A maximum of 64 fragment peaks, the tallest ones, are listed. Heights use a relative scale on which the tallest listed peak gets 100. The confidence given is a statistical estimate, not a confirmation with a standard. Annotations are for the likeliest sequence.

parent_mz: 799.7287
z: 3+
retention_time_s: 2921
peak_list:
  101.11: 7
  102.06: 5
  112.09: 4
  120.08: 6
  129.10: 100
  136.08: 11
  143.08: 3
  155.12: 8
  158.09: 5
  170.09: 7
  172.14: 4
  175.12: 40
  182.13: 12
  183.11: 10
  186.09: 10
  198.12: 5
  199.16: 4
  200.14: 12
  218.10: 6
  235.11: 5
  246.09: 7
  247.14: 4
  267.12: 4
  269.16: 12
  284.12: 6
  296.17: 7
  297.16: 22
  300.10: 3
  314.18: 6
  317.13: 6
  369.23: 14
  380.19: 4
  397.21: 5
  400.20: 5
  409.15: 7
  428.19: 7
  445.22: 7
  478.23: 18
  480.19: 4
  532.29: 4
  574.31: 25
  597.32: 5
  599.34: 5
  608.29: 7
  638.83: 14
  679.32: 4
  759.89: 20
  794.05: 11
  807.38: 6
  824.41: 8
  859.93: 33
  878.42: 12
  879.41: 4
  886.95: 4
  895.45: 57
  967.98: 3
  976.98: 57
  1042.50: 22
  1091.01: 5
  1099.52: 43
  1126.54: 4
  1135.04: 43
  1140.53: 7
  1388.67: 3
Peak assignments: [(175.12, "y1"), (478.23, "y4"), (807.38, "y7"), (878.42, "y8"), (574.31, "y10 2+"), (638.83, "y11 2+"), (759.89, "y13 2+"), (824.41, "y14 2+"), (859.93, "y15 2+"), (895.45, "y16 2+"), (976.98, "y17 2+"), (1042.50, "y18 2+"), (1099.52, "y19 2+"), (1135.04, "y20 2+"), (200.14, "b2"), (314.18, "b3"), (445.22, "b4"), (608.29, "b5"), (679.32, "b6"), (158.09, "y1-NH3"), (1388.67, "y12-NH3"), (967.98, "y17-H2O 2+"), (1091.01, "y19-NH3 2+"), (1126.54, "y20-NH3 2+"), (182.13, "b2-H2O"), (183.11, "b2-NH3"), (296.17, "b3-H2O"), (297.16, "b3-NH3"), (428.19, "b4-NH3"), (101.11, "a1"), (172.14, "a2"), (794.05, "p-NH3 3+"), (143.08, "int(AA)"), (186.09, "int(AN)"), (218.10, "int(NM-CO)"), (235.11, "int(YA)"), (246.09, "int(NM)"), (317.13, "int(ANM)"), (409.15, "int(NMY)"), (480.19, "int(ANMY)"), (102.06, "imm E"), (112.09, "imm R-NH3"), (136.08, "imm Y")]
Best candidate: KANMYAAELEELRASLESSER [very strong, 99%]
Error: +0.0 ppm; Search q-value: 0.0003; Neutral mass: 2396.164 Da; Residues the ladder does not order: L9-E10, L12-R13, S15-E17, S18-E20

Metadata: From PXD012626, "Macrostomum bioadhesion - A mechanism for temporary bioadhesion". Sample origin: Macrostomum lignano. Recorded for this sample: strain: DV1. For digestion, trypsin was used. MS/MS on Q Exactive, fragmentation by HCD.